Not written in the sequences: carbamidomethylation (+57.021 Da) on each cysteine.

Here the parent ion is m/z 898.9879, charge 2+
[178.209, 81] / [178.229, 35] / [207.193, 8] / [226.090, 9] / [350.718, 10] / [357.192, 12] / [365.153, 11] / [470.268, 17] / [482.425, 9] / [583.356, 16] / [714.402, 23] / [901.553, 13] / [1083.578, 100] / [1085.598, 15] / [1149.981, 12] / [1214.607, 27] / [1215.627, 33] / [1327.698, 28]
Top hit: GGK(gg)IIMPPSALDQLSR, 0.90
Formula: C77H133N23O24S
Explained intensity: 49%
Bonds covered: 4 of 15
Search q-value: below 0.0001
Taxon: Homo sapiens
Precursor neutral mass: 1795.961 Da
Order not fixed by the main ion series: G1-K3, P7-R16
Identified fragments:
* 1083.58 = y10
* 1214.61 = y11
* 1327.70 = y12
* 357.19 = b3
* 470.27 = b4
* 583.36 = b5
* 714.40 = b6

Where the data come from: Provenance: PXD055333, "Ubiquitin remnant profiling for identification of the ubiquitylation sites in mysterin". Source organism: Homo sapiens. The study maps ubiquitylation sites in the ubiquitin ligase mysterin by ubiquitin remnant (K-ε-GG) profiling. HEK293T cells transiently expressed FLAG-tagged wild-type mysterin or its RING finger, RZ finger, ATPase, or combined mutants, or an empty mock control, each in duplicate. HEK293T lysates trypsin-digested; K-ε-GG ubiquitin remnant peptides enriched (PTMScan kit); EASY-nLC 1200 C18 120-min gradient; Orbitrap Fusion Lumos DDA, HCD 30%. Conditions of this sample: strain: HEK293T; material: cells; genotype: mysterin RING finger and RZ finger mutant (H4014N/H4509A) overexpression; extract: K-ε-GG ubiquitin remnant peptide enrichment. Cleavage enzyme: trypsin. Fragment spectra were generated by HCD and measured on Orbitrap Fusion Lumos.